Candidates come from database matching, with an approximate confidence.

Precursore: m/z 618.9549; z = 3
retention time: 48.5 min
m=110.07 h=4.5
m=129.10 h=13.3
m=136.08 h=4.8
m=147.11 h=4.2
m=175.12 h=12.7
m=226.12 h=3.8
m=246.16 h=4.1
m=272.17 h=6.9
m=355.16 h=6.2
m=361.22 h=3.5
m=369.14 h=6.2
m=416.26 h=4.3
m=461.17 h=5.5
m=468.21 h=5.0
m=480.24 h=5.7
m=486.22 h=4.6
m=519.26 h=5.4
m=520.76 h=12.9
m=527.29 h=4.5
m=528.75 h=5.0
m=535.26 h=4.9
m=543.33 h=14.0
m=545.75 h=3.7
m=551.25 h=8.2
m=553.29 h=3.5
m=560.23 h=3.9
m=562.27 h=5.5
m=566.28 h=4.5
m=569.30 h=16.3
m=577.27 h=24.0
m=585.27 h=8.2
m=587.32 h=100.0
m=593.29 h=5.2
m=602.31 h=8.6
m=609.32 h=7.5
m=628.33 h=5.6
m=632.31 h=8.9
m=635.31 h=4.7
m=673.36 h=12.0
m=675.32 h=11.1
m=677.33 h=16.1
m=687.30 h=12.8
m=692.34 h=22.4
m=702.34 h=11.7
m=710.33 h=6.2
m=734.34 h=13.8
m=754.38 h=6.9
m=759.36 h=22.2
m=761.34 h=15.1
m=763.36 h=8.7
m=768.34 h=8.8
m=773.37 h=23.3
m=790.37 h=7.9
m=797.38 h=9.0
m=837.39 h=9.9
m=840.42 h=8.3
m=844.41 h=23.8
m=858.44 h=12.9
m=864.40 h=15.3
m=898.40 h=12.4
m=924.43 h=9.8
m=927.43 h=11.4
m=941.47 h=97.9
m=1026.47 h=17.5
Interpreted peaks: 175.12 -> y1 +R; 361.22 -> y3 +VS; 587.32 -> y5 +PE; 702.34 -> y6 +D; 773.37 -> y7 +A; 844.41 -> y8 +A; 941.47 -> y9 +P; 535.26 -> y10++ +Q; 486.22 -> b5; 569.30 -> y5-H2O; 924.43 -> y9-NH3; 562.27 -> y11-NH3++; 790.37 -> y15-H2O++; 369.14 -> b4-H2O; 468.21 -> b5-H2O; 226.12 -> int(QP); 355.16 -> int(PAAD)
Ranking:
1) EAGEVDNAQPAADPEVSR, probability 99%
Modified residues: none
Formula: C75H119N23O32
Calculated monoisotopic mass: 1853.8391 Da
Share of listed intensity explained: 44%
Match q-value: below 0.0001

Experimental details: The study's record names Homo sapiens and Toxoplasma gondii RH. Sample conditions: strain: RH AP2XII-1 mAID / AP2XI-2 mAID; material: infected human foreskin fibroblast cells; genotype: AP2XII-1 and AP2XI-2 conditional double knockdown (auxin-inducible degron); treatment: indole-3-acetic acid (AP2 depletion); time: 48 h; medium: DMEM with 10% fetal bovine serum. The proteins underwent trypsin digestion. Acquisition was done on Q Exactive HF.